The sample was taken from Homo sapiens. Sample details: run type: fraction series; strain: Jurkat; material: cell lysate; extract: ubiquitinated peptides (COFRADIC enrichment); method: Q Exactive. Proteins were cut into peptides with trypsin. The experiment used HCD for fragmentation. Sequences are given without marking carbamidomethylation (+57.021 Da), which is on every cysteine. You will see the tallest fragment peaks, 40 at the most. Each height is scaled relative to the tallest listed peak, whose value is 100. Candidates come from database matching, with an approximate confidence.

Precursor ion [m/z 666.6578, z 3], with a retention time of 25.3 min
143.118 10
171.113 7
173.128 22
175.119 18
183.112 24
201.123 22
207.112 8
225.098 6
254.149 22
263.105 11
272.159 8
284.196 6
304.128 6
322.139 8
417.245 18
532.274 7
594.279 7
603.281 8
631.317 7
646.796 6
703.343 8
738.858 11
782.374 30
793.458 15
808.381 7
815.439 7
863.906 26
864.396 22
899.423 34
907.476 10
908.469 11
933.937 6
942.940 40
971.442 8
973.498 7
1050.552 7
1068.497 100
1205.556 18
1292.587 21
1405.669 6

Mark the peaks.
175.119 is y1 | 417.245 is y3 | 532.274 is y4 | 808.381 is y6 | 971.442 is y7 | 1068.497 is y8 | 1205.556 is y9 | 603.281 is y9(2+) | 1292.587 is y10 | 646.796 is y10(2+) | 1405.669 is y11 | 703.343 is y11(2+) | 738.858 is y12(2+) | 782.374 is y13(2+) | 863.906 is y14(2+) | 899.423 is y15(2+) | 942.940 is y16(2+) | 201.123 is b2 | 272.159 is b3 | 594.279 is y9-H2O(2+) | 933.937 is y16-H2O(2+) | 183.112 is b2-H2O | 254.149 is b3-H2O | 173.128 is a2 | 225.098 is int. SH | 304.128 is int. SAY-H2O | 322.139 is int. SAY

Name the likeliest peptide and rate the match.
ISAYSALSHPYFQ(deam)DLER (99%)

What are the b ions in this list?
b2 and b3.

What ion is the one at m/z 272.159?
The peak at m/z 272.159 comes from b3, that is, the first 3 residues (ISA), charge 1+.

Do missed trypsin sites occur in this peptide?
Missed cleavages: none.

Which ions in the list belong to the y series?
y1, y3, y4, y6, y7, y8, y9, y10, y11, y12, y13, y14, y15 and y16.